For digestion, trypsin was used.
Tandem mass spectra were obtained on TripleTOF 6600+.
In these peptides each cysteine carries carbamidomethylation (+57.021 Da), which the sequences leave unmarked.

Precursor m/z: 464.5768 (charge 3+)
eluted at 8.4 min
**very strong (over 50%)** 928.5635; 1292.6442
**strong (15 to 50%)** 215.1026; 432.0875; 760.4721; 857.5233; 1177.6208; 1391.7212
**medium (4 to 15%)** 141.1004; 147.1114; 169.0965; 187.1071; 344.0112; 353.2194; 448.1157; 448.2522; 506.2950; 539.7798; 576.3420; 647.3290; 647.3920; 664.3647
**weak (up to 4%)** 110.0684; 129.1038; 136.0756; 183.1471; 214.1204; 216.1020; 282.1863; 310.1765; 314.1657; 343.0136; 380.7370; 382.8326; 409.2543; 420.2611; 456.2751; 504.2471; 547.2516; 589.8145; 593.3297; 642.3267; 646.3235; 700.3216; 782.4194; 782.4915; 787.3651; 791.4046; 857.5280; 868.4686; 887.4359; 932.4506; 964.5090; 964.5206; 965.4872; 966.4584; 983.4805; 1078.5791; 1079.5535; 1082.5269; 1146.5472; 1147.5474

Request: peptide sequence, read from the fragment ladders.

Precursor neutral mass is 1390.709 Da (m/z 464.5768, charge state 3+).

With water plus a proton (19.018) as the starting point, the y ladder from the C-terminus reads:
y1 147.1114: +128.0936 = K
y2 310.1765: +163.0651 = Y
y4 506.2950: +196.1185 = maybe P + V; order not shown
y5 593.3297: +87.0347 = S
y6 664.3647: +71.0350 = A
y? 964.5090: +300.1443 = unidentified residues
y? 1177.6208: +213.1118 = maybe G + R, or N + V; order not shown
y? 1292.6442: +115.0234 = D
The last y ion falls 99.07 short of MH+, which corresponds to V

Starting from a proton (1.007), the b series reads from the N-terminus:
b2 215.1026: +214.0953 = maybe D + V; order not shown
b3 314.1657: +99.0631 = V
b? 983.4805: +669.3148 = unidentified residues
MH+ minus water minus the last b ion: 390.22 = unidentified residues

Given the precursor mass, the b ion at 314.1657 and the y ion at 964.5090 break bonds that are 114.05 apart: N
Given the precursor mass, the b ion at 983.4805 and the y ion at 506.2950 break bonds that are 97.05 apart: P
Given the precursor mass, the b ion at 983.4805 and the y ion at 310.1765 break bonds that are 99.07 apart: V

Partial sequence: VDVN[gap 300.1443]ASPVYK.

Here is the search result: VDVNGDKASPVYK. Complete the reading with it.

- GDK: calculated 300.143, observed 300.1443
Whole peptide: calculated 1390.709 Da, measured 1390.709.

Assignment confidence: 99%
Matched peaks:
ion	m/z
y1-H2O	129.1038
immonium Y	136.0756
y1	147.1114
a2	187.1071
int(VN)	214.1204
b2	215.1026
y2	310.1765
b3	314.1657
y4	506.2950
y10++	539.7798
y5	593.3297
y6	664.3647
y9	964.5090
b10-NH3	966.4584
b10	983.4805
y11	1177.6208
y12	1292.6442
p	1391.7212
Further peaks fit a co-eluting peptide: APLAKPGFK, 2+, precursor 464.78. Ions: b2 169.0965, b4 353.2194, y4 448.2522, y7 760.4721, y8 857.5233